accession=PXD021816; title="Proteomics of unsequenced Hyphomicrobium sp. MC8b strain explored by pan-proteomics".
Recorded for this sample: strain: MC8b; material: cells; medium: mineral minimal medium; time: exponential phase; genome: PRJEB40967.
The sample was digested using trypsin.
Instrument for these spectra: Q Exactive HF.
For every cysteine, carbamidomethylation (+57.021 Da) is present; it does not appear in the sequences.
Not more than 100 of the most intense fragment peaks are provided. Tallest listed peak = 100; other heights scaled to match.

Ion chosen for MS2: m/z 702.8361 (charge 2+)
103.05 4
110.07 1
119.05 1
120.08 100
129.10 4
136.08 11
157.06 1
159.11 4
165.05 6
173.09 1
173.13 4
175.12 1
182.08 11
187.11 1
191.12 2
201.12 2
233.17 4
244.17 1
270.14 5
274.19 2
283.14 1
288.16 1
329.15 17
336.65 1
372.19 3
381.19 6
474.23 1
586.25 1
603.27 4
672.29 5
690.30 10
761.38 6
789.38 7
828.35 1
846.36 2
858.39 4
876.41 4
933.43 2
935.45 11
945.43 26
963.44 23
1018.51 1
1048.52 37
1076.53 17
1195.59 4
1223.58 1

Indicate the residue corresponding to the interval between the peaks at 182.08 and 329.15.
A residue mass of 147.07, that of phenylalanine (F), matches the observed gap of 147.07.

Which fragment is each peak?
imm. F	120.08
a10	1048.52
b9-H2O	945.43
b9	963.44
b10	1076.53
y2	329.15
y1	182.08
a9	935.45
imm. Y	136.08
b6	690.30
b7	789.38
a7	761.38
int SSL-H2O	270.14
b6-H2O	672.29
b8	876.41
a11	1195.59
b8-H2O	858.39
int SL-CO	173.13
b5	603.27
int SV-CO	159.11
int SL	201.12
b4	474.23
int SV	187.11
b11	1223.58
b5-NH3	586.25
b6-H2O^2	336.65
int SSL	288.16

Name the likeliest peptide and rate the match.
TSREESVSSLFY
Match probability: 0.99

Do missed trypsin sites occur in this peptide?
No cut occurred after R3, so the count is 1.

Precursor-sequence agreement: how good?
+0.5 ppm, based on a calculated m/z of 702.8357.